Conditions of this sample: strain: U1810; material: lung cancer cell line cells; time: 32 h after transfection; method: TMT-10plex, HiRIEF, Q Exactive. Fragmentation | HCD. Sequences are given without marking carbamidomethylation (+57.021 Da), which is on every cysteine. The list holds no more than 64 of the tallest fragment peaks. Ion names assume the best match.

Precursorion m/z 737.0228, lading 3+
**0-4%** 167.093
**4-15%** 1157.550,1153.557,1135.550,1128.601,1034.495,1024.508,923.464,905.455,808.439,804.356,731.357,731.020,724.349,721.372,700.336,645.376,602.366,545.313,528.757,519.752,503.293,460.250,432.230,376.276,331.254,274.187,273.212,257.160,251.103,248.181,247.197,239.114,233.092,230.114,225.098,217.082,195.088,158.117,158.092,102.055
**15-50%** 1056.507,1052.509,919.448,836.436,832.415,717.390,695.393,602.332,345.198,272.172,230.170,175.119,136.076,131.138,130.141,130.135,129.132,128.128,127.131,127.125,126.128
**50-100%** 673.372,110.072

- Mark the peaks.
  175.119: y1 +R; 274.187: y2 +V; 503.293: y4 +TQ; 602.366: y5 +V; 717.390: y6 +D; 832.415: y7 +D; 919.448: y8 +S; 1056.507: y9 +H; 528.757: y9(2+); 1157.550: y10 +T; 158.092: y1-NH3; 257.160: y2-NH3; 519.752: y9-H2O(2+); 731.020: precursor-H2O(3+); 217.082: int SE; 225.098: int HS; 230.114: int TQ; 233.092: int YS-H2O; 239.114: int TH; 251.103: int YS; 102.055: imm. E; 110.072: imm. H; 136.076: imm. Y; 731.357: precursor-H2O(3+) isotope

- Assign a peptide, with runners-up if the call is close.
  TKDSLGAYSETHSDDVTQVR
P(correct): 0.90